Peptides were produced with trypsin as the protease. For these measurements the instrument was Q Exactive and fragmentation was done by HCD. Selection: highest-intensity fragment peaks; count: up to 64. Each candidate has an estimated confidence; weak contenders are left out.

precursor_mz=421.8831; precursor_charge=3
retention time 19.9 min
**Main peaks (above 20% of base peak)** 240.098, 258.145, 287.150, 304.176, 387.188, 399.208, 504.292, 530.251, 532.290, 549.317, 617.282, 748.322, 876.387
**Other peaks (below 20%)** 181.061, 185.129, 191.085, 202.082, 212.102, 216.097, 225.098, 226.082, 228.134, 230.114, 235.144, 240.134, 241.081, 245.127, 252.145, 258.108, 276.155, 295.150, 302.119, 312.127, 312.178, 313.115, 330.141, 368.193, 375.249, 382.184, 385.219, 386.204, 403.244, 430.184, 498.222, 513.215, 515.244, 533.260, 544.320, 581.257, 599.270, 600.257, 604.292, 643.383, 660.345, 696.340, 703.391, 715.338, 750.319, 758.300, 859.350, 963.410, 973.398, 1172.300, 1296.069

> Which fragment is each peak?
b2-NH3 (287.15); b2 (304.18); b4 (532.29); y2-H2O (258.15); a4 (504.29); y3-NH3 (387.19); y4-H2O (515.24); b5 (660.35); y5 (604.29); y4 (533.26); a3 (375.25); b3 (403.24); y3-H2O (386.20); y2 (276.16); int(RVE) (385.22)

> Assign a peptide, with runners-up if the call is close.
#1 FRVEQAEQEK [0.99]
Further peaks fit a co-eluting peptide: AINSQMSMSHR/3 at m/z 421.20, with b2 (185.13); y2 (312.18); y3 (399.21); y4 (530.25); y5 (617.28); y6 (748.32); y8 (963.41)